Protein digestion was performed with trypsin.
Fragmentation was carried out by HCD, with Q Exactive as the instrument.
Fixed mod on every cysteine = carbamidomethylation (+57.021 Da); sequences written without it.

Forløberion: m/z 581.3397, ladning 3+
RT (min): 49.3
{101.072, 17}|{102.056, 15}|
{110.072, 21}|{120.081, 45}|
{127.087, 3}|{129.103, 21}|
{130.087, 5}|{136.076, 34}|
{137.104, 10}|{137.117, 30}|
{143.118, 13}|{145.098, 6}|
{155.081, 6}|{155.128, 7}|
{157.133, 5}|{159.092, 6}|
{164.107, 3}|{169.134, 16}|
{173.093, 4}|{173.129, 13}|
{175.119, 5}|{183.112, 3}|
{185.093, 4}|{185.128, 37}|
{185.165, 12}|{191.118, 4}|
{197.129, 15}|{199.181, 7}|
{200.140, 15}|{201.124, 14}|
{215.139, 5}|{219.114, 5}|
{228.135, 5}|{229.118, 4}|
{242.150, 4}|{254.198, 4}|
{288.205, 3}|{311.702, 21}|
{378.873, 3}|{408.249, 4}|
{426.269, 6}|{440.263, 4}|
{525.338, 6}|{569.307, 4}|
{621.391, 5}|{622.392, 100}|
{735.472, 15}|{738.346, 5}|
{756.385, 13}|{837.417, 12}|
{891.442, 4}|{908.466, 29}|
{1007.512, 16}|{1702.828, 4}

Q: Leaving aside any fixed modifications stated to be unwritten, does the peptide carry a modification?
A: Yes, this peptide has a heavy SILAC label on K1 and a heavy SILAC label on R16.

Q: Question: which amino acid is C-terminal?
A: Arginine (R)

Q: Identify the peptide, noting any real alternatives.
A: K[Label:13C(6)15N(2)]EQTADGVAVIPVLQR[Label:13C(6)15N(4)] - 99%

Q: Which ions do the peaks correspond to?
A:
m/z 622.392: y5
m/z 185.128: y1
m/z 908.466: b9
m/z 311.702: y5(2+)
m/z 101.072: imm(Q)
m/z 1007.512: b10
m/z 102.056: imm(E)
m/z 735.472: y6
m/z 837.417: b8
m/z 426.269: y3
m/z 525.338: y4
m/z 738.346: b7
m/z 228.135: internal GVA
m/z 891.442: b9-17